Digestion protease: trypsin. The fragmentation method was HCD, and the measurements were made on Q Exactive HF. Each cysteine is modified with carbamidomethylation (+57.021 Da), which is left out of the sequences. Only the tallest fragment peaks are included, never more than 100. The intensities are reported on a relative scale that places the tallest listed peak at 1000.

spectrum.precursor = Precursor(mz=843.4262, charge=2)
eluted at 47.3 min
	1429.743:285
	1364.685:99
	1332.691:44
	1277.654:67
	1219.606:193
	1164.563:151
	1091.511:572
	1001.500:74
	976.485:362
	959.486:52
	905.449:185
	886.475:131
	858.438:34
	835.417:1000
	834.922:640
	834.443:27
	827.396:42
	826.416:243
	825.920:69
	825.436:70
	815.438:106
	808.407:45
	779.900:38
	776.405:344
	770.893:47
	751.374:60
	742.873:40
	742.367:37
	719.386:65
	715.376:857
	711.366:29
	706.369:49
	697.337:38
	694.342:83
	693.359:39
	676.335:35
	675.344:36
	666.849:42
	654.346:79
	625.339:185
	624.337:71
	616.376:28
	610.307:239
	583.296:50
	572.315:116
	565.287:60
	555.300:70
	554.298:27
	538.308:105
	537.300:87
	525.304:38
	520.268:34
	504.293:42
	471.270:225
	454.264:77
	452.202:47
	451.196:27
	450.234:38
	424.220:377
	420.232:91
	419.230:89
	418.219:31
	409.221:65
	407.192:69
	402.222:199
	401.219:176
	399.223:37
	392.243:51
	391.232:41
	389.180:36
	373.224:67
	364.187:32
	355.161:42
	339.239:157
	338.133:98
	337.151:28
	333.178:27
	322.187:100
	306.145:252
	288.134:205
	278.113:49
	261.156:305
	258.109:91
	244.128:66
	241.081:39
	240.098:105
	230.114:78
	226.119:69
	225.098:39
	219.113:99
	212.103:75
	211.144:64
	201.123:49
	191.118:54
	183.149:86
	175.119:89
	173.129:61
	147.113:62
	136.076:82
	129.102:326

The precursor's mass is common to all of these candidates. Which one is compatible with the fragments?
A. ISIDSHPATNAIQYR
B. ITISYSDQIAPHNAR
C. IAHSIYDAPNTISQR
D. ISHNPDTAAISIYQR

C, namely IAHSIYDAPNTISQR. Compare the matched b and y ions: 2 for A, 1 for B, 10 for C and 2 for D.

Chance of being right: 90%
Ion assignments: {"p-NH3++ M+1": 835.417, "p-NH3++": 834.922, "y10": 1164.563, "y8": 886.475, "y7": 815.438, "b3": 322.187, "y12": 1364.685, "y1": 175.119, "imm(Y)": 136.076, "y9": 1001.500, "y11": 1277.654, "b4": 409.221, "y13++": 751.374, "b5-H2O": 504.293, "y13-H2O++ M+1": 742.873, "y13-H2O++": 742.367}